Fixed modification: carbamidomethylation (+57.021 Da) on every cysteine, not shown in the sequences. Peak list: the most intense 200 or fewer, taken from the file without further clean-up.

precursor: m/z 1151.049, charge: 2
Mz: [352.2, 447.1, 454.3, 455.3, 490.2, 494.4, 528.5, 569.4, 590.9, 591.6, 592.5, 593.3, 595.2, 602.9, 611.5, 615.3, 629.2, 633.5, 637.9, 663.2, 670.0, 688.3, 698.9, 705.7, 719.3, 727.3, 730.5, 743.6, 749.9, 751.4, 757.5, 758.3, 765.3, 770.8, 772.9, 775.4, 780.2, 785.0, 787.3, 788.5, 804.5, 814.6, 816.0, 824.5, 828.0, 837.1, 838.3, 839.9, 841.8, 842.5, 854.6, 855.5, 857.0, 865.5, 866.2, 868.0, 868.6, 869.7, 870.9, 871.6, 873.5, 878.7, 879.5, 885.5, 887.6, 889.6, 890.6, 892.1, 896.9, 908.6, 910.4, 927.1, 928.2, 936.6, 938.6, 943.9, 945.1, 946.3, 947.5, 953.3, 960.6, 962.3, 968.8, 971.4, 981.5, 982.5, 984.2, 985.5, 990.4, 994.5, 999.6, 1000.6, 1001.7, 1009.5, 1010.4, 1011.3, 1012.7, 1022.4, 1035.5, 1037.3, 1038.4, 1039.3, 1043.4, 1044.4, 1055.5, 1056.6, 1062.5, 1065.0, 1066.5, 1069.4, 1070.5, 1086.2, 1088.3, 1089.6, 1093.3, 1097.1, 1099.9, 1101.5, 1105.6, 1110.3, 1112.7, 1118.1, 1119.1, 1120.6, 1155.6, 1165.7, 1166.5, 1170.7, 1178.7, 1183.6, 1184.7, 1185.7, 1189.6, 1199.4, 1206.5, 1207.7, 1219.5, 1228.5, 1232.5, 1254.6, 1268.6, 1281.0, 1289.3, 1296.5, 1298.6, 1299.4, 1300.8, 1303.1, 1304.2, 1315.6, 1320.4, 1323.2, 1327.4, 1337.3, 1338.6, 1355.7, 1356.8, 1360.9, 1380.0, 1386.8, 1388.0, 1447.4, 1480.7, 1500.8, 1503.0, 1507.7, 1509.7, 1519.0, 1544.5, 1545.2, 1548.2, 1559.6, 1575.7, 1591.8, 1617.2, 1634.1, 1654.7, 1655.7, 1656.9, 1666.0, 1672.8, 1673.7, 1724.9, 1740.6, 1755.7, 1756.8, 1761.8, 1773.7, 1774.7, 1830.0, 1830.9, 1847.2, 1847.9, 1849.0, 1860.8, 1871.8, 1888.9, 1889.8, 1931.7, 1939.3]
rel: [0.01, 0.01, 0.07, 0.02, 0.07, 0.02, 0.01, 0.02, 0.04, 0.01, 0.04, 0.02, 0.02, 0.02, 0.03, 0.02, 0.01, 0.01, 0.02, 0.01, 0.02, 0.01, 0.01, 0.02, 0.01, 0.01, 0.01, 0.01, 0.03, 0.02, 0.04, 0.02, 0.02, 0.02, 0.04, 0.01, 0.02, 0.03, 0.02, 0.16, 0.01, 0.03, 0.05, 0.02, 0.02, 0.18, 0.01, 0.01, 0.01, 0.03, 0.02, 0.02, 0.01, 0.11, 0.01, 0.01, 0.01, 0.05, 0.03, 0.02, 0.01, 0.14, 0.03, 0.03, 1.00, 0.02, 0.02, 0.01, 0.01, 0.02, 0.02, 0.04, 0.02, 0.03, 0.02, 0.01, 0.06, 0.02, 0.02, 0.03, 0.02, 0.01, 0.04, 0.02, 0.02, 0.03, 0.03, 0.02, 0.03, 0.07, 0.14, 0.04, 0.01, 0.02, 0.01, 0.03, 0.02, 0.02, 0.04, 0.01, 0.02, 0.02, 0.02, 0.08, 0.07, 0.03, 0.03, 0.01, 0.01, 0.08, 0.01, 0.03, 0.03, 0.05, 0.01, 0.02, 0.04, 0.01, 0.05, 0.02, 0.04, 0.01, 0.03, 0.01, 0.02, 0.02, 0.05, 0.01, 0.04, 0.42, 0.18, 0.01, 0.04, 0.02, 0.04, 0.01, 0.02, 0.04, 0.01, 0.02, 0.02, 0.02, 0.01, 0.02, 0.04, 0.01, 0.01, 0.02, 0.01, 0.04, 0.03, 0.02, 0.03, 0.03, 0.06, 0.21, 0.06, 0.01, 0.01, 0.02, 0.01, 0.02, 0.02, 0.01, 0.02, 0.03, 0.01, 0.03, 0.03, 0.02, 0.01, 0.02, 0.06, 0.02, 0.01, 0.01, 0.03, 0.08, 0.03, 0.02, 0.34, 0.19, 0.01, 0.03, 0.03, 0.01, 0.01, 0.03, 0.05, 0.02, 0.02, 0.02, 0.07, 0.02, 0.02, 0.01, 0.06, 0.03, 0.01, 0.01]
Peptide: LTVVDTPGYGDAINCRDCFK (confidence 99%)
PTMs: only the fixed ones
Intensity explained: 51%
Explained peaks:
mz,ion
454.3,y3+
455.3,y3+ iso1
569.4,y4+
611.5,b6-H2O+
788.5,y13++
837.1,y14++
878.7,y15-H2O++
885.5,y6+
887.6,y15++
982.5,y7-NH3+
994.5,y17++
999.6,y7+
1000.6,y7+ iso1
1044.4,y18++
1112.7,y8+
1165.7,y9-H2O+
1183.6,y9+
1184.7,y9+ iso1
1189.6,b12+
1298.6,y10+
1299.4,y10+ iso1
1338.6,y11-NH3+
1355.7,y11+
1356.8,y11+ iso1
1575.7,y13+
1654.7,y14-H2O+
1672.8,y14+
1673.7,y14+ iso1
1755.7,y15-H2O+
1830.9,b17-NH3+
1847.9,b17+
1849.0,b17+ iso1
1888.9,y16+
1889.8,y16+ iso1

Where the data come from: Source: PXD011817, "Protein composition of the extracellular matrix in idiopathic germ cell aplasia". Derived from Homo sapiens. Experimental condition: material: testis decellularized extracellular matrix; clinical group: idiopathic non-obstructive azoospermia; extract: urea/thiourea/CHAPS/Zwittergent solubilized ECM proteins, tryptic FASP digest. Peptides were generated by digestion with trypsin. For these measurements the instrument was LTQ Orbitrap. Fragments were measured at unit resolution, so match them within 0.5 m/z.